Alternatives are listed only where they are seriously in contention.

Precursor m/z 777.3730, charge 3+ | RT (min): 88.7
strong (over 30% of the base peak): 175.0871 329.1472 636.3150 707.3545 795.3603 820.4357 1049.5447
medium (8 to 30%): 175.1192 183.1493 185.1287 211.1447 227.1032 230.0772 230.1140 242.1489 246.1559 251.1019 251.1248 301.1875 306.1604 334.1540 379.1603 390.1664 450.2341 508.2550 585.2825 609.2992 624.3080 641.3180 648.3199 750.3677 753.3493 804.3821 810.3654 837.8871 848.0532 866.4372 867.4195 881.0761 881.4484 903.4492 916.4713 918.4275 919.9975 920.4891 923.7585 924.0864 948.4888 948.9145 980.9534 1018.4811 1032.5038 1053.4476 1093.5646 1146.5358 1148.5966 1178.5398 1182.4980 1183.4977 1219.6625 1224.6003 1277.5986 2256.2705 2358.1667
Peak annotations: 707.3545 -> y6+, 820.4357 -> y7+, 1049.5447 -> y9+, 636.3150 -> y5+, 306.1604 -> y2+, 175.1192 -> y1+, 948.4888 -> y8+, 1183.4977 -> b11+ isotope, 918.4275 -> y16-NH3++, 1182.4980 -> b11+, 508.2550 -> y4+, 379.1603 -> b4+, 390.1664 -> int. PEY
Assignment: ASYGVEDPEYAVTQLAQTTMR - 99%
Molecular formula: C100H156N26O36S | Calculated monoisotopic mass: 2329.0896 Da | Precursor mass error: +3.2 ppm | Explained intensity: 33% | Source protein: Stomatin-like protein 2, mitochondrial (Stoml2, Q99JB2) | Location: 115-135 | Precursor neutral mass: 2329.097 Da | Order taken from the database: A1-G4, V5-A11

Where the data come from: Sample species: Mus musculus. Recorded for this sample: material: brain tryptic digest; dose: 100 ng peptide injected. Protein cleavage by trypsin. The peptide ions were fragmented by HCD; the mass spectrometer was Q Exactive.